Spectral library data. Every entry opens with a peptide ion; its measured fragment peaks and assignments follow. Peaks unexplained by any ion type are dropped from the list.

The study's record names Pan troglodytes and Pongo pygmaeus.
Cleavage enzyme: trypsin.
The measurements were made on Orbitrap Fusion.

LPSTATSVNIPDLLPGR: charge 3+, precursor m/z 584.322
175.119: 101 [y(1)]
329.189: 253 [y(3)]
442.277: 123 [y(4)]
458.225: 52 [int PSTAT]
470.258: 55 [b(5)]
555.363: 161 [y(5)]
658.334: 67 [b(7)]
670.383: 169 [y(6)]
739.389: 51 [b(8)-H2O]
750.422: 51 [y(7)-NH3]
767.446: 1000 [y(7)]
853.434: 217 [b(9)-H2O]
871.459: 152 [b(9)]
994.565: 65 [y(9)]
Confidence: firm